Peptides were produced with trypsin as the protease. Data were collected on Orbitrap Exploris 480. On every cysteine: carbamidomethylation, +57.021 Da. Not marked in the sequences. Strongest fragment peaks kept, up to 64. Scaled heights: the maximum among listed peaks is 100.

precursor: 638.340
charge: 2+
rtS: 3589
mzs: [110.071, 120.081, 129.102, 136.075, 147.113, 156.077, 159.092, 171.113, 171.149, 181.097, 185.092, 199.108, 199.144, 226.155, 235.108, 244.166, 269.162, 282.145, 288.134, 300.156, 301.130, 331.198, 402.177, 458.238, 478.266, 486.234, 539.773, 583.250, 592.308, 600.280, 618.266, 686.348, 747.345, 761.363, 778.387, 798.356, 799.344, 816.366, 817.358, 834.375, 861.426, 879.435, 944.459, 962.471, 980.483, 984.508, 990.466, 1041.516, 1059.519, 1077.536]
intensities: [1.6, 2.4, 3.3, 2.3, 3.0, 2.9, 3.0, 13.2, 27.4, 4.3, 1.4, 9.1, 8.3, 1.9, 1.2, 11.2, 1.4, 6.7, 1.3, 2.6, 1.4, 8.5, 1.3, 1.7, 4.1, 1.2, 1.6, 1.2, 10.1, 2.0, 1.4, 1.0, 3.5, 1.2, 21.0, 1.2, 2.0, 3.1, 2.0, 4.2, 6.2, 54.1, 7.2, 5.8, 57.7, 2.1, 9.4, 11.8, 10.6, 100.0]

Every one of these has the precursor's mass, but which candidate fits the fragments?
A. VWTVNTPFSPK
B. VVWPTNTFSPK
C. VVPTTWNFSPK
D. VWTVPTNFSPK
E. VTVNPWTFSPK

C, that is, VVPTTWNFSPK. Match counts for b and y ions: 4 for A, 6 for B, 10 for C, 5 for D and 4 for E.

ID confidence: almost certain
Assigned peaks: 147.113 = y1 | 244.166 = y2 | 331.198 = y3 | 478.266 = y4 | 592.308 = y5 | 778.387 = y6 | 879.435 = y7 | 980.483 = y8 | 1077.536 = y9 | 199.144 = b2 | 129.102 = y1-H2O | 226.155 = y2-H2O | 761.363 = y6-NH3 | 861.426 = y7-H2O | 962.471 = y8-H2O | 1059.519 = y9-H2O | 171.149 = a2 | 171.113 = int. PT-CO | 181.097 = int. PT-H2O | 185.092 = int. SP | 199.108 = int. PT | 235.108 = int. FS | 282.145 = int. PTT-H2O | 288.134 = int. TW | 300.156 = int. PTT | 301.130 = int. WN | 402.177 = int. TWN | 486.234 = int. PTTW | 600.280 = int. PTTWN | 747.345 = int. PTTWNF | 120.081 = imm(F) | 159.092 = imm(W)